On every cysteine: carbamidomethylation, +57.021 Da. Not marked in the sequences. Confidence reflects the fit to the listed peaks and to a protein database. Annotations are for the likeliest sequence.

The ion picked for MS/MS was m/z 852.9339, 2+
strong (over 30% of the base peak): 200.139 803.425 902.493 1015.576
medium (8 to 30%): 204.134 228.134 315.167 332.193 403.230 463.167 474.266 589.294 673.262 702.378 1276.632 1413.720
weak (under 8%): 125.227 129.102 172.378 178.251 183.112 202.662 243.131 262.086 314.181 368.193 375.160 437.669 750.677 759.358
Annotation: 204.134 y2 +GK, 332.193 y3 +Q, 403.230 y4 +A, 474.266 y5 +A, 589.294 y6 +D, 702.378 y7 +I, 803.425 y8 +T, 902.493 y9 +V, 1015.576 y10 +L, 228.134 b2 +NI, 315.167 b3 +S, 129.102 y1-H2O, 314.181 y3-H2O, 673.262 b6-NH3, 200.139 a2, 262.086 NM(+15.99) internal
Potential peptides:
1) NISNNM(+15.99)LVTIDAAQGK (prob. 99%)
Formula: C70H121N21O26S | Calculated mass: 1703.8512 Da | Intensity explained: 83% | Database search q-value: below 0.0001 | Residues the ladder does not order: N1-I2, N4-M6, G15-K16

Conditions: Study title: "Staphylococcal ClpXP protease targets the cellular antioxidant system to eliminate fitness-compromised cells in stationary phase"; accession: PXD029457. Organism: Staphylococcus aureus. Proteins were proteolysed with trypsin. Instrument: Orbitrap Fusion Lumos.